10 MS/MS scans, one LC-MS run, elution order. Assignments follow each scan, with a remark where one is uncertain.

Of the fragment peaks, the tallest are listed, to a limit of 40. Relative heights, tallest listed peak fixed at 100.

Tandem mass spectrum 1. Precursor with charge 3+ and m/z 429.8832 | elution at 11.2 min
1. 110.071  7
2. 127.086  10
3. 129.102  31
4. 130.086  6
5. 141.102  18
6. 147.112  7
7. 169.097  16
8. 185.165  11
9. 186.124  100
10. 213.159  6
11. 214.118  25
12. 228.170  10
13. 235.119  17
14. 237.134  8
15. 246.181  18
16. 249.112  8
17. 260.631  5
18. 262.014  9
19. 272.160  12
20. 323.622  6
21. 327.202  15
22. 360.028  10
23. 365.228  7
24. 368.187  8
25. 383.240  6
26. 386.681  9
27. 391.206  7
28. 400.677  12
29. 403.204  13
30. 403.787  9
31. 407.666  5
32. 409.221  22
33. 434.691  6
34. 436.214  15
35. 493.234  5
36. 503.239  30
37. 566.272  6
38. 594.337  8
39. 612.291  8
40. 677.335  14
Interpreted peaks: none
Peptide: unidentified
Observed mass: 1286.628 Da

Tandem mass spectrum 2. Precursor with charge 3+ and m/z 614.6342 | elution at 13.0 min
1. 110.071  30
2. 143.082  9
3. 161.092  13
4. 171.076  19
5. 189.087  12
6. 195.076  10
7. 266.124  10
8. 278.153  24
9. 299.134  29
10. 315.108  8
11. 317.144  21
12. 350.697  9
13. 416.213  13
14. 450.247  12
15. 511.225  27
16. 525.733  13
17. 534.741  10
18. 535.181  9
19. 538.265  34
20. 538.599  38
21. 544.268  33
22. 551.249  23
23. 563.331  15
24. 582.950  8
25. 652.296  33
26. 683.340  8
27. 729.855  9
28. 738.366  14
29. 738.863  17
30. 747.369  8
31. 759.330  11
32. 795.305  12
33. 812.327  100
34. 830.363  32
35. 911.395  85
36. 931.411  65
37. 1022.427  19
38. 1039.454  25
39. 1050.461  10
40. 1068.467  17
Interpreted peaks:
| m/z | ion |
|---|---|
| 759.33 | y6 |
| 830.36 | y7 |
| 931.41 | y8 |
| 1068.47 | y9 |
| 534.74 | y9^2 |
| 683.34 | y12^2 |
| 747.37 | y13^2 |
| 544.27 | y14^3 |
| 1050.46 | y9-18 |
| 525.73 | y9-18^2 |
| 738.37 | y13-18^2 |
| 738.86 | y13-17^2 |
| 195.08 | b2-17 |
| 450.25 | internal-HQAL |
| 110.07 | immonium H |
Peptide: NPHQALLHTANRPEDE
Confidence in the match: 0.90
Share of listed intensity explained: 32% | From protein: Receptor tyrosine-protein kinase erbB-2 (ERBB2, P04626) | Observed mass: 1840.881 Da

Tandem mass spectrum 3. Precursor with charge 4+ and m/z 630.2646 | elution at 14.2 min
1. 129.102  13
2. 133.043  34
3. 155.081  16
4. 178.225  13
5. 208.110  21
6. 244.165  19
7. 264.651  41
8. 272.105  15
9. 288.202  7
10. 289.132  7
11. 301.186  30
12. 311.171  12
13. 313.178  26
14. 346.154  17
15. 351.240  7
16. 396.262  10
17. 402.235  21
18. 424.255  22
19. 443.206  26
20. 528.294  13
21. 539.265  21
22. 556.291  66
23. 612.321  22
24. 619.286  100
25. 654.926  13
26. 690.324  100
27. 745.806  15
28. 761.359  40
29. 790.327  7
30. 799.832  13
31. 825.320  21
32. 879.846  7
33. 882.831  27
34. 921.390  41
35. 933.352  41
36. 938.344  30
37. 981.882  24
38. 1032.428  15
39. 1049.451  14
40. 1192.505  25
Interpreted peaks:
| m/z | ion |
|---|---|
| 244.17 | y2 |
| 301.19 | y3 |
| 402.24 | y4 |
| 619.29 | y6 |
| 690.32 | y7 |
| 761.36 | y8 |
| 921.39 | y9 |
| 1049.45 | y10 |
| 1192.51 | y11 |
| 825.32 | y14^2 |
| 882.83 | y15^2 |
| 933.35 | y16^2 |
| 981.88 | y17^2 |
| 654.93 | y17^3 |
| 289.13 | b2 |
| 346.15 | b3 |
| 443.21 | b4 |
| 556.29 | b5 |
| 129.10 | y1-18 |
| 1032.43 | y10-17 |
| 272.11 | b2-17 |
| 539.27 | b5-17 |
| 790.33 | b13-18^2 |
| 133.04 | a1 |
| 528.29 | a5 |
| 155.08 | internal-GP |
| 396.26 | internal-KGPL |
Peptide: C(+57.02)KGPLPTDC(+57.02)C(+57.02)HE(+14.02)QC(+57.02)AAGC(+57.02)TGPK
Confidence in the match: 0.90
Share of listed intensity explained: 77% | From protein: Receptor tyrosine-protein kinase erbB-2 (ERBB2, P04626) | Observed mass: 2517.029 Da

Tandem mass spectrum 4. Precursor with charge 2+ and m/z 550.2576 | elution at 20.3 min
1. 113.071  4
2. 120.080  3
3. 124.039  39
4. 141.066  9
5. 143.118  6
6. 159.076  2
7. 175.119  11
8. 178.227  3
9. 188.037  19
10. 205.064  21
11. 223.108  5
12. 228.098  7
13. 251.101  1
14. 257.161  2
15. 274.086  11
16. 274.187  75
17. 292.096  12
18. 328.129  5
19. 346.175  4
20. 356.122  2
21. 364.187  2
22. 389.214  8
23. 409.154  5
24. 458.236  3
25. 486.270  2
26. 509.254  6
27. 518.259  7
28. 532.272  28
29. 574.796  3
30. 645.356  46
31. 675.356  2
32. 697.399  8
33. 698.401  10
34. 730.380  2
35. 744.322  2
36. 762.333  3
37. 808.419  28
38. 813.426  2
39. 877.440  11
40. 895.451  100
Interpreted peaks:
| m/z | ion |
|---|---|
| 175.12 | y1 |
| 274.19 | y2 |
| 389.21 | y3 |
| 532.27 | y4 |
| 645.36 | y5 |
| 808.42 | y6 |
| 895.45 | y7 |
| 205.06 | b2 |
| 292.10 | b3 |
| 257.16 | y2-17 |
| 877.44 | y7-18 |
| 141.07 | b2-64 |
| 228.10 | b3-64 |
| 274.09 | b3-18 |
| 762.33 | b7-64 |
| 518.26 | precursor-64^2 |
| 223.11 | internal-SY-28 |
| 251.10 | internal-SY |
| 346.18 | internal-SYL-18 |
| 364.19 | internal-SYL |
Peptide: GM(+15.99)SYLE(+14.02)DVR
Confidence in the match: 0.90
Share of listed intensity explained: 76% | From protein: Receptor tyrosine-protein kinase erbB-2 (ERBB2, P04626) | Observed mass: 1098.501 Da

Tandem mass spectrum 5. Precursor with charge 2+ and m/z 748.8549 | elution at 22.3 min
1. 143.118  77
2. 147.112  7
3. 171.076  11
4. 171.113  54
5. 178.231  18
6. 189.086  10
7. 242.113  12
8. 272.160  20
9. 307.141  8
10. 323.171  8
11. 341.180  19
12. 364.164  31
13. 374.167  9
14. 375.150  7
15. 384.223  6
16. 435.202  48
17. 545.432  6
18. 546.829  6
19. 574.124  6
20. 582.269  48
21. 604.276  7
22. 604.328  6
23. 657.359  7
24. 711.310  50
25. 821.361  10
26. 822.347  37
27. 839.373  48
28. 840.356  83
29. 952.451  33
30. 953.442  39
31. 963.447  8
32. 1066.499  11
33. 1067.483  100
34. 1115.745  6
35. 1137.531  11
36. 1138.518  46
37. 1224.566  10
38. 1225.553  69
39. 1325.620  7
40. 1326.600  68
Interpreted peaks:
| m/z | ion |
|---|---|
| 147.11 | y1 |
| 307.14 | y2 |
| 364.16 | y3 |
| 435.20 | y4 |
| 582.27 | y5 |
| 711.31 | y6 |
| 839.37 | y7 |
| 952.45 | y8 |
| 1067.48 | y9 |
| 1138.52 | y10 |
| 1225.55 | y11 |
| 1326.60 | y12 |
| 171.11 | b2 |
| 272.16 | b3 |
| 821.36 | y7-18 |
| 822.35 | y7-17 |
| 604.28 | y11-18^2 |
| 341.18 | b4-18 |
| 143.12 | a2 |
| 171.08 | internal-TS-18 |
| 189.09 | internal-TS |
| 375.15 | internal-TSAN(+0.98) |
Peptide: AVTSAN(+0.98)IQEFAGC(+57.02)K
Confidence in the match: 0.90
Other contenders: AVTSANIQ(+0.98)EFAGC(+57.02)K, 0.05
Share of listed intensity explained: 76% | From protein: Receptor tyrosine-protein kinase erbB-2 (ERBB2, P04626) | Observed mass: 1495.695 Da

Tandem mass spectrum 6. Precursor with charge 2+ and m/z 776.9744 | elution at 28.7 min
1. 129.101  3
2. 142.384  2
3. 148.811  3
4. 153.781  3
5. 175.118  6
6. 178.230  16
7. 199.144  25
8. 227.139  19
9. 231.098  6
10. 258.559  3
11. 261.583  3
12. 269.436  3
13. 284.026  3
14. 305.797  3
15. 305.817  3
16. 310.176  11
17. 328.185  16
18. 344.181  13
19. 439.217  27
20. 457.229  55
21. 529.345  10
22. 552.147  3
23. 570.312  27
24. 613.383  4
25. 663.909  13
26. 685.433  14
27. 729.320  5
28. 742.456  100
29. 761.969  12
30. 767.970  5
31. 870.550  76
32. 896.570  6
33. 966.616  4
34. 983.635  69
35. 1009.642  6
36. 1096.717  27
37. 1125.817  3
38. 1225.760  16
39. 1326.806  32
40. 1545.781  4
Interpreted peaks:
| m/z | ion |
|---|---|
| 175.12 | y1 |
| 529.35 | y4 |
| 685.43 | y6 |
| 742.46 | y7 |
| 870.55 | y8 |
| 983.64 | y9 |
| 1096.72 | y10 |
| 1225.76 | y11 |
| 613.38 | y11^2 |
| 1326.81 | y12 |
| 663.91 | y12^2 |
| 227.14 | b2 |
| 328.19 | b3 |
| 457.23 | b4 |
| 570.31 | b5 |
| 966.62 | y9-17 |
| 310.18 | b3-18 |
| 439.22 | b4-18 |
| 199.14 | a2 |
| 767.97 | precursor-18^2 |
| 231.10 | internal-TE |
| 344.18 | internal-LTE |
Peptide: (+26.02)-SLTEILKGGVLIQR
Confidence in the match: 0.85
Share of listed intensity explained: 87% | From protein: Receptor tyrosine-protein kinase erbB-2 (ERBB2, P04626) | Observed mass: 1551.934 Da

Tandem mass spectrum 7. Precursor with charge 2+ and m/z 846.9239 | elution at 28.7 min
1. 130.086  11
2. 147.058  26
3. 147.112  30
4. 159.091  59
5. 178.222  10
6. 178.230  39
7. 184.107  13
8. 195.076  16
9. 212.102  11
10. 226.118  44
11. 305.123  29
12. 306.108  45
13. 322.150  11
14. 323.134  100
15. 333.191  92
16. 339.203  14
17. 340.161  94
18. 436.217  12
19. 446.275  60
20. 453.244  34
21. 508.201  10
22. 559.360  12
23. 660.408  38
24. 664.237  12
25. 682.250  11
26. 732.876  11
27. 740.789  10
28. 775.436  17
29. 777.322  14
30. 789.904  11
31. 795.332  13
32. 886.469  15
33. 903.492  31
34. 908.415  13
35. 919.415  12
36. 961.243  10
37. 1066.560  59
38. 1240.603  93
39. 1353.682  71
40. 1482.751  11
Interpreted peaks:
| m/z | ion |
|---|---|
| 147.11 | y1 |
| 333.19 | y2 |
| 446.28 | y3 |
| 559.36 | y4 |
| 660.41 | y5 |
| 775.44 | y6 |
| 903.49 | y7 |
| 1066.56 | y8 |
| 1240.60 | y9 |
| 1353.68 | y10 |
| 789.90 | y12^2 |
| 212.10 | b2 |
| 340.16 | b3 |
| 453.24 | b4 |
| 130.09 | y1-17 |
| 886.47 | y7-17 |
| 195.08 | b2-17 |
| 322.15 | b3-18 |
| 323.13 | b3-17 |
| 436.22 | b4-17 |
| 184.11 | a2 |
| 226.12 | internal-PQ |
| 339.20 | internal-PQL |
| 508.20 | internal-YQDT |
| 159.09 | immonium W |
Peptide: NPQLC(+71.04)YQDTILWK
Confidence in the match: 0.90
Share of listed intensity explained: 78% | From protein: Receptor tyrosine-protein kinase erbB-2 (ERBB2, P04626) | Observed mass: 1691.833 Da

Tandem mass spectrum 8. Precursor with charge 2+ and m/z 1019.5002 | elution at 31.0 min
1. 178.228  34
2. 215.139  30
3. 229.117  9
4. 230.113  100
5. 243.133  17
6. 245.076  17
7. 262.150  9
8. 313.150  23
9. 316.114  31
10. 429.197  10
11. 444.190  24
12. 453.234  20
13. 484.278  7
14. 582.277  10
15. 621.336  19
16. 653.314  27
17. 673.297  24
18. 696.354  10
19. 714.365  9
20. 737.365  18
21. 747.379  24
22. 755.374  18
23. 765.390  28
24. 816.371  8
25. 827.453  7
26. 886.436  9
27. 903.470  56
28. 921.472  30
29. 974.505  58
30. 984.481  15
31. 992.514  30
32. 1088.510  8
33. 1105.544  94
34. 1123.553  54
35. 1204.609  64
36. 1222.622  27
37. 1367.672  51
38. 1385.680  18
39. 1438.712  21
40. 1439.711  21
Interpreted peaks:
| m/z | ion |
|---|---|
| 262.15 | y2 |
| 621.34 | y5 |
| 747.38 | y7 |
| 903.47 | y9 |
| 974.51 | y10 |
| 1105.54 | y11 |
| 1204.61 | y12 |
| 1367.67 | y13 |
| 1438.71 | y14 |
| 243.13 | b2 |
| 886.44 | y9-17 |
| 1088.51 | y11-17 |
| 453.23 | b4-18 |
| 582.28 | b5-18 |
| 653.31 | b6-18 |
| 816.37 | b7-18 |
| 215.14 | a2 |
| 229.12 | internal-LD |
| 245.08 | internal-DE |
| 316.11 | internal-DEA |
| 429.20 | internal-LDEA |
| 1439.71 | y14 iso1 |
Peptide: EILDEAYVMAGVGS(-18.01)PYVSR
Confidence in the match: 0.80
Observed mass: 2036.986 Da

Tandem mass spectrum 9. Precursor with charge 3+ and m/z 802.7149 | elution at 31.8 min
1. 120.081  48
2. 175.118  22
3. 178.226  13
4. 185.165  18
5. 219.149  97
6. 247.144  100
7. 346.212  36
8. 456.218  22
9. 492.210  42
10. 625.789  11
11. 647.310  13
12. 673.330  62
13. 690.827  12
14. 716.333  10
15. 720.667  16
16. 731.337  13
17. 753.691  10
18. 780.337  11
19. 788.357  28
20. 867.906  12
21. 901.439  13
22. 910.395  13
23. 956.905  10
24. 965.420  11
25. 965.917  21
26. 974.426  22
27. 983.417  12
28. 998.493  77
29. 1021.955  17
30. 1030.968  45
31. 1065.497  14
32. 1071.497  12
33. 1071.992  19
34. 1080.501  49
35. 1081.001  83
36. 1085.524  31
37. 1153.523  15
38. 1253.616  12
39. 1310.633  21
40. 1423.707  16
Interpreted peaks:
| m/z | ion |
|---|---|
| 175.12 | y1 |
| 673.33 | y5 |
| 788.36 | y6 |
| 901.44 | y7 |
| 998.49 | y8 |
| 1085.52 | y9 |
| 1253.62 | y11 |
| 1310.63 | y12 |
| 1423.71 | y13 |
| 910.40 | y16^2 |
| 974.43 | y17^2 |
| 1030.97 | y18^2 |
| 1080.50 | y19^2 |
| 720.67 | y19^3 |
| 753.69 | y20^3 |
| 247.14 | b2 |
| 346.21 | b3 |
| 983.42 | b8 |
| 1153.52 | b10 |
| 647.31 | y12-17^2 |
| 780.34 | y14-17^2 |
| 965.92 | y17-17^2 |
| 1021.96 | y18-18^2 |
| 1071.50 | y19-18^2 |
| 1071.99 | y19-17^2 |
| 219.15 | a2 |
| 120.08 | immonium F |
| 1081.00 | y19^2 iso1 |
Peptide: FVVIQNEDLGPASPLDSTFYR with a calcium ion in place of two protons (+37.947 Da) (unlocalised)
Confidence in the match: 0.90
From protein: Receptor tyrosine-protein kinase erbB-2 (ERBB2, P04626) | Observed mass: 2405.123 Da

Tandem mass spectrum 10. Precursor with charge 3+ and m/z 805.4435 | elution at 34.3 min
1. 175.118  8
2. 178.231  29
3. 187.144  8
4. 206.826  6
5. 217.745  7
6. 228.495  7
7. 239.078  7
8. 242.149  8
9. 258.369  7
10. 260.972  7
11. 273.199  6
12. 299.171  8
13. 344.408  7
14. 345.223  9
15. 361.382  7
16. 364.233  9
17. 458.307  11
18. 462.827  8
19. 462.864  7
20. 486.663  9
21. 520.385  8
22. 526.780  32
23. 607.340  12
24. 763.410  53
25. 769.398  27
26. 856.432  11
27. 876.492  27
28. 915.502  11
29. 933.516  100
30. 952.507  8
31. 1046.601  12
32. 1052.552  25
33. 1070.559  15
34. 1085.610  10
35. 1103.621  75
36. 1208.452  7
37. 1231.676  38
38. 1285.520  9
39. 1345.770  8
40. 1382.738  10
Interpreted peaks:
| m/z | ion |
|---|---|
| 175.12 | y1 |
| 345.22 | y3 |
| 458.31 | y4 |
| 763.41 | y6 |
| 876.49 | y7 |
| 933.52 | y8 |
| 1046.60 | y9 |
| 1103.62 | y10 |
| 1231.68 | y11 |
| 364.23 | b3 |
| 769.40 | b7 |
| 856.43 | b8 |
| 1070.56 | b10 |
| 915.50 | y8-18 |
| 1085.61 | y10-18 |
| 607.34 | y11-18^2 |
| 1052.55 | b10-18 |
| 526.78 | b10-18^2 |
| 242.15 | internal-LQ |
| 299.17 | internal-LQG |
Peptide: ILHNGAYSLTLQGLGISW(+31.99)LGLR
Confidence in the match: 0.90
Share of listed intensity explained: 75% | From protein: Receptor tyrosine-protein kinase erbB-2 (ERBB2, P04626) | Observed mass: 2413.309 Da

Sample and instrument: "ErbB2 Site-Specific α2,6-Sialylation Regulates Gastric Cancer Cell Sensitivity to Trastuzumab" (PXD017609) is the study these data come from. Biological source: Homo sapiens. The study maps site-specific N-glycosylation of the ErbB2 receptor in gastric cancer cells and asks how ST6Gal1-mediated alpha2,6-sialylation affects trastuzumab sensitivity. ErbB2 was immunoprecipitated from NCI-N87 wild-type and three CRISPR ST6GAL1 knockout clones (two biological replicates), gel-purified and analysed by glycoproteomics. The digesting enzyme was trypsin. Mass spectrometer: Orbitrap Fusion. Fragmentation method: HCD.